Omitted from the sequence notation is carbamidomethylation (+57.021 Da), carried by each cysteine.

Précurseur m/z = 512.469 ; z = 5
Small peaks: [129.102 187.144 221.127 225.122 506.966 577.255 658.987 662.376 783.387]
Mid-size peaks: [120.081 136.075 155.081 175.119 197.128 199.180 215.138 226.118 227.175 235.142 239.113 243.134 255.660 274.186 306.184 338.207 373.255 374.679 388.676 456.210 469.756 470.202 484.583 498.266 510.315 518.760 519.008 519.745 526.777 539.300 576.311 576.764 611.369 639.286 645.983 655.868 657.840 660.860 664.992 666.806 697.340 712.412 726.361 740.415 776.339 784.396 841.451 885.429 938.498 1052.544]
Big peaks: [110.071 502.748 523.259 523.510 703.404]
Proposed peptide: ELLLPGAEFHHYVGGPTETHVVR (firm)
Mods: none | Share of listed intensity explained: 49% | Backbone bonds with an ion: 16 of 22 | Observed mass: 2557.309 Da | Stretches of unproven order: E1-L2, A7-H10, T17-E18
Interpreted peaks:
- y1, 175.119
- y2, 274.186
- y3, 373.255
- y4, 510.315
- y4++, 255.660
- y5, 611.369
- y5++, 306.184
- y7, 841.451
- y8, 938.498
- y8++, 469.756
- y9++, 498.266
- y10, 1052.544
- y10++, 526.777
- y11++, 576.311
- y12++, 657.840
- y13+++, 484.583
- y17+++, 645.983
- y18+++, 664.992
- y19+++, 697.340
- b2, 243.134
- b2-H2O, 225.122
- b3-H2O, 338.207
- a2, 215.138
- int. PG, 155.081
- int. LL-CO, 199.180
- int. PGA, 226.118
- int. LL, 227.175
- int. TH, 239.113
- int. PGAEFH, 639.286
- immonium H, 110.071
- immonium F, 120.081
- immonium Y, 136.075

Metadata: organism=Homo sapiens. Which fragmentation method? HCD.